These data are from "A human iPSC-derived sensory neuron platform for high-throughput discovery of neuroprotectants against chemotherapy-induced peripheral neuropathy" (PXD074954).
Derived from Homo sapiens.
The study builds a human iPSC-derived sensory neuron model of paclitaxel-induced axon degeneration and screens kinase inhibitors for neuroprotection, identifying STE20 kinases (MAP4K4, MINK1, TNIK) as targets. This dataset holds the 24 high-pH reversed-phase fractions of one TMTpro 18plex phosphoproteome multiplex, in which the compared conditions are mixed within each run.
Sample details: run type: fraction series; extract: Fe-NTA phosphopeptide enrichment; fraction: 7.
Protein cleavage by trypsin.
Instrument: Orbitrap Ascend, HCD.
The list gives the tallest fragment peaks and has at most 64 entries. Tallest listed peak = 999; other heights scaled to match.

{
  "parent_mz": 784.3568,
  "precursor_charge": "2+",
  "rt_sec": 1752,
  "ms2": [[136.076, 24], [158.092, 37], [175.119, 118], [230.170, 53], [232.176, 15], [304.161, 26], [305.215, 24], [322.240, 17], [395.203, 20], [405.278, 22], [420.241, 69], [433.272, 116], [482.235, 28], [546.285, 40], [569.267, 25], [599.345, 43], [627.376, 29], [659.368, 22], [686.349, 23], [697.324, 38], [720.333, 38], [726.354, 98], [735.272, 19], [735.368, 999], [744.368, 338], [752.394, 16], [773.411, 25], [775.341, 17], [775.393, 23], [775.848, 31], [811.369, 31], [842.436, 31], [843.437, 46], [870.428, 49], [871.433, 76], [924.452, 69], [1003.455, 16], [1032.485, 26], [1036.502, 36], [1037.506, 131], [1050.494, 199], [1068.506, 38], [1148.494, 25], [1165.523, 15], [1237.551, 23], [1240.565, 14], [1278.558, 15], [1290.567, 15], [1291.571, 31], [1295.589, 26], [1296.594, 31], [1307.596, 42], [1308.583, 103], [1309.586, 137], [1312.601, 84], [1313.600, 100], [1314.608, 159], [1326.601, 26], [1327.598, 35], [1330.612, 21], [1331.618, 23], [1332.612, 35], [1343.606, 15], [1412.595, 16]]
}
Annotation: 175.119 is y1, 395.203 is y3, 482.235 is y4, 569.267 is y5, 697.324 is y6, 811.369 is y7, 924.452 is y8, 420.241 is b1, 158.092 is y1-17, 1050.494 is y10-98, 546.285 is b3-98, 659.368 is b4-98, 773.411 is b5-98, 735.368 is parent-98^2+, 775.848 is parent-17^2+, 136.076 is Y immonium, 305.215 is intact tag
Top hit: [+304.2071]-DGS[+79.9663]LNQSSGYR, probability 0.99
Modified residues: a TMTpro tag on the N-terminus and phosphorylation on S3
Elemental formula: C55[13C]7H100N17[15N]2O26P
Intensity explained: 44%
Bonds covered: 8 of 10
Protein's organism: Homo sapiens
Observed mass: 1566.699 Da
Order taken from the database: G2-S3, G9-Y10